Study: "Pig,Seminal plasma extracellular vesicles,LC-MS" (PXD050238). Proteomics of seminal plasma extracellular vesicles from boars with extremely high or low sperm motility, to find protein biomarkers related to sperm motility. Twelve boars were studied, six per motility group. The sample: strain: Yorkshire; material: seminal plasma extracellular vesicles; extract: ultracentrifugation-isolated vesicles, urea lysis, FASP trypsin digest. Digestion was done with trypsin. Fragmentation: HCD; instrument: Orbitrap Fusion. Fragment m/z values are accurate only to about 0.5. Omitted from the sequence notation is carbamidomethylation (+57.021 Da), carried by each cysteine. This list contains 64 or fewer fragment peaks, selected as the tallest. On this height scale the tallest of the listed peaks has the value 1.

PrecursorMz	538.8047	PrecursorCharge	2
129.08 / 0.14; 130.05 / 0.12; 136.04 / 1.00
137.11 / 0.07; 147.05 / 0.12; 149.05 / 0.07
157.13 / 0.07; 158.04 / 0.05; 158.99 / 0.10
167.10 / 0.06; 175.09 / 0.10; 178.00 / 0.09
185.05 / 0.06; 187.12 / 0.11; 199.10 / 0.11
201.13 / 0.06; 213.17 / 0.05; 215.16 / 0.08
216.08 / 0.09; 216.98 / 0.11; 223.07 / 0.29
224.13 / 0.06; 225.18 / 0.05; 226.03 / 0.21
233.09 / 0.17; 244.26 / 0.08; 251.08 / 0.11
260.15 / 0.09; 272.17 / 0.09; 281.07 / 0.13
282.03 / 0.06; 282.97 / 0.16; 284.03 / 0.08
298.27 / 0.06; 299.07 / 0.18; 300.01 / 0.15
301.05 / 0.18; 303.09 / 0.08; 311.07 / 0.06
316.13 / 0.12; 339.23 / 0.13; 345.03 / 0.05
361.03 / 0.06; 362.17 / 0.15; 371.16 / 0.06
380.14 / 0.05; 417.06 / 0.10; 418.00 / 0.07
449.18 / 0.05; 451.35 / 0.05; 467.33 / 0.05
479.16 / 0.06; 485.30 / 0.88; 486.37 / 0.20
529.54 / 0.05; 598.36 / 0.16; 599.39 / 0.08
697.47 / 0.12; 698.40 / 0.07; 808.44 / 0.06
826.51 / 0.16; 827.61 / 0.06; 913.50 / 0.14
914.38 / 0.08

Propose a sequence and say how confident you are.
YSEVLPQIK (confident)

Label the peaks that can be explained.
129.08 is y1-H2O; 147.05 is y1; 223.07 is a2; 233.09 is b2-H2O; 251.08 is b2; 260.15 is y2; 362.17 is b3-H2O; 371.16 is y3-NH3; 380.14 is b3; 467.33 is y4-H2O; 479.16 is b4; 485.30 is y4; 486.37 is y4 13C; 598.36 is y5; 599.39 is y5 13C; 697.47 is y6; 698.40 is y6 13C; 808.44 is y7-H2O; 826.51 is y7; 827.61 is y7 13C; 913.50 is y8; 914.38 is y8 13C

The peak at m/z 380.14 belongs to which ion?
m/z 380.14 is b3: the first 3 residues (YSE), charge 1+.